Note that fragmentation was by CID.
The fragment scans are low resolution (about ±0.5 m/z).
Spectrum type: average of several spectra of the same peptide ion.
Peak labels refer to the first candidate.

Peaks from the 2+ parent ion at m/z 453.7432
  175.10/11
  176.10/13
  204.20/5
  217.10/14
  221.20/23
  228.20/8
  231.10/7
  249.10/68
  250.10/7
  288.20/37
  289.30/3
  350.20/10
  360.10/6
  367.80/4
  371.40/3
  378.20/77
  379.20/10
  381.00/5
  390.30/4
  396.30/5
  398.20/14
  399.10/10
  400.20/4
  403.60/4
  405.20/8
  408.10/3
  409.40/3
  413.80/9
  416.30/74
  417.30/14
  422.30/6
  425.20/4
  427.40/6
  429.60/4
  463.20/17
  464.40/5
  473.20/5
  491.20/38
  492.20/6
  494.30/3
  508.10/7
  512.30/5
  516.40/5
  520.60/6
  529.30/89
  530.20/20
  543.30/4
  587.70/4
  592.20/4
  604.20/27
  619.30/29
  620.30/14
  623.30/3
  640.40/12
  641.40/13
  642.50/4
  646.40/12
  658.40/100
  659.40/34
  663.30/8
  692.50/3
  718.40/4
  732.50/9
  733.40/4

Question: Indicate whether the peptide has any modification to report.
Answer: Yes, it has cyclisation to pyroglutamate on Q1.

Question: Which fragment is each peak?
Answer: [(175.10, "y1 +R"), (288.20, "y2 +L"), (416.30, "y3 +Q"), (529.30, "y4 +L"), (658.40, "y5 +E"), (249.10, "b2 +Q(pyro)H"), (378.20, "b3 +E"), (491.20, "b4 +L"), (619.30, "b5 +Q"), (732.50, "b6 +L"), (512.30, "y4-NH3"), (640.40, "y5-H2O"), (641.40, "y5-NH3"), (231.10, "b2-H2O"), (360.10, "b3-H2O"), (473.20, "b4-H2O"), (221.20, "a2"), (350.20, "a3"), (463.20, "a4"), (398.20, "y6++ or y3-H2O"), (379.20, "b3 isotope"), (417.30, "y3 isotope"), (492.20, "b4 isotope"), (530.20, "y4 isotope"), (620.30, "b5 isotope"), (642.50, "y5-NH3 isotope"), (659.40, "y5 isotope"), (733.40, "b6 isotope")]

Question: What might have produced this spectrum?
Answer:
#1 Q(pyro)HELQLR (99%)

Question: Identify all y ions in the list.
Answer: y1, y2, y3, y4 and y5.

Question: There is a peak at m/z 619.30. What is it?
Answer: The peak at m/z 619.30 is the ion b5, which here means the first 5 residues (QHELQ), charge 1+.

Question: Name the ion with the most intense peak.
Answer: The m/z 658.40 peak is y5, meaning the last 5 residues (ELQLR), charge 1+.

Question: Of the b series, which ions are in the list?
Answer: b2, b3, b4, b5 and b6.